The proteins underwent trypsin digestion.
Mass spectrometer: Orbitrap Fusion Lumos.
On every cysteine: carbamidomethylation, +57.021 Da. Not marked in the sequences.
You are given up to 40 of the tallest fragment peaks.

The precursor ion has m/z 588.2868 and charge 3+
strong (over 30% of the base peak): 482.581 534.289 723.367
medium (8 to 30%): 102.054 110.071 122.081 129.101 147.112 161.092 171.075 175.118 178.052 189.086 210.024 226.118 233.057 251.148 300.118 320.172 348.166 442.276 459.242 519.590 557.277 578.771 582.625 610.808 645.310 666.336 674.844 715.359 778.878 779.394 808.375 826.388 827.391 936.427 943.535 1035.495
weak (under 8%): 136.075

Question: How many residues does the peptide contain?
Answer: Residues: 15.

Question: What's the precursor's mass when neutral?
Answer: 1761.839 Da, from (m/z − 1.00728) × 3.

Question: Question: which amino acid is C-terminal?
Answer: R, that is, arginine.

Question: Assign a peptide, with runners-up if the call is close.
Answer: TSEPQGKVQYGEHFR
Posterior probability: 99%
Competing matches: none

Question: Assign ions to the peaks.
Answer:
723.367	y12^2+
482.581	y12^3+
110.071	imm. H
300.118	b3-H2O
610.808	y10^2+
189.086	b2
175.118	y1
645.310	y5
171.075	b2-H2O
808.375	y6
936.427	y7
161.092	a2
778.878	y13-H2O^2+
102.054	imm. E
674.844	y11^2+
226.118	internal PQ
459.242	y3
1035.495	y8
136.075	imm. Y